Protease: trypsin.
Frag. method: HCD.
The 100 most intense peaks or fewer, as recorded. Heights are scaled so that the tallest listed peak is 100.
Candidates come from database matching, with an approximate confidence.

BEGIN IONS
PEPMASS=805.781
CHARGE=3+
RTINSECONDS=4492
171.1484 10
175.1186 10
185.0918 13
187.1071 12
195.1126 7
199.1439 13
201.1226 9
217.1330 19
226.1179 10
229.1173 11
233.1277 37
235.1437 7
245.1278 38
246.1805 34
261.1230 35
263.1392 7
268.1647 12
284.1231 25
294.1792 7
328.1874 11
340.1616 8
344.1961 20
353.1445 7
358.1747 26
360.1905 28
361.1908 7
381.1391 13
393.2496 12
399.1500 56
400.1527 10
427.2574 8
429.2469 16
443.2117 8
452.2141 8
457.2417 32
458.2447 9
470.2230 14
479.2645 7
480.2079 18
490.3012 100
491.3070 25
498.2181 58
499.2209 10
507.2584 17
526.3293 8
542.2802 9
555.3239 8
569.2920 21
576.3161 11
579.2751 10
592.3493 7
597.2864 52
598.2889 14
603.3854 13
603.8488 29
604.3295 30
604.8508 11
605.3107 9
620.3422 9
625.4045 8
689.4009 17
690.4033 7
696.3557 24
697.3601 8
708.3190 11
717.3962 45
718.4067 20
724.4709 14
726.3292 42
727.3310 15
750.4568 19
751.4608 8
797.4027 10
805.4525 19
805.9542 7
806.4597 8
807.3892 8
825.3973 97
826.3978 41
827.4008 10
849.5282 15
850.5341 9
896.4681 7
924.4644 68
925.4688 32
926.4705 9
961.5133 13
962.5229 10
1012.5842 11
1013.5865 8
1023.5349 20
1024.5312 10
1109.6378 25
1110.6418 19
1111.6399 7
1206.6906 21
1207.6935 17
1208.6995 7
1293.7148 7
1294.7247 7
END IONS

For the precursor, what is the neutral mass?
M = (m/z − 1.00728) × 3 = 2414.321 Da.

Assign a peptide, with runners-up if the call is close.
VPGEDVVEVVVSPPYVFLPFVK - 0.99

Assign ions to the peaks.
246.1805: y(2), 393.2496: y(3), 490.3012: y(4), 603.3854: y(5), 750.4568: y(6), 849.5282: y(7), 1012.5842: y(8), 1109.6378: y(9), 555.3239: y(9)++, 1206.6906: y(10), 603.8488: y(10)++, 1293.7148: y(11), 498.2181: b(5), 597.2864: b(6), 696.3557: b(7), 825.3973: b(8), 924.4644: b(9), 1023.5349: b(10), 480.2079: b(5)-H2O, 579.2751: b(6)-H2O, 807.3892: b(8)-H2O, 470.2230: a(5), 569.2920: a(6), 797.4027: a(8), 896.4681: a(9), 171.1484: internal VV-CO, 185.0918: internal SP, 187.1071: internal VS, 195.1126: internal PP, 199.1439: internal VV, 201.1226: internal VE-CO, 217.1330: internal PF-CO, 229.1173: internal VE, 233.1277: internal PY-CO, 235.1437: internal YV-CO, 245.1278: internal PF, 261.1230: internal PY, 263.1392: internal YV, 284.1231: internal PGE, 328.1874: internal VVE, 344.1961: internal PFV, 358.1747: internal PPY, 360.1905: internal PYV, 399.1500: internal PGED, 427.2574: internal VVEV, 443.2117: internal EDVV, 457.2417: internal PPYV, 507.2584: internal PYVF, 620.3422: internal PYVFL, 717.3962: internal PPYVFL, 361.1908: internal PYV 13C, 400.1527: internal PGED 13C, 458.2447: internal PPYV 13C, 491.3070: y(4) 13C, 499.2209: b(5) 13C, 598.2889: b(6) 13C, 697.3601: b(7) 13C, 751.4608: y(6) 13C, 826.3978: b(8) 13C, 827.4008: b(8) 13C2, 850.5341: y(7) 13C, 925.4688: b(9) 13C, 926.4705: b(9) 13C2, 1013.5865: y(8) 13C, 1024.5312: b(10) 13C, 1110.6418: y(9) 13C, 1111.6399: y(9) 13C2, 1207.6935: y(10) 13C, 1208.6995: y(10) 13C2, 1294.7247: y(11) 13C

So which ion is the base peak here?
Peak at m/z 490.3012, assigned y(4): the last 4 residues (PFVK), charge 1+.

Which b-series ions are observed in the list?
b5, b6, b7, b8, b9 and b10.

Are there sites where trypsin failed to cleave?
No missed sites.

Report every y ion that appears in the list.
y2, y3, y4, y5, y6, y7, y8, y9, y10 and y11.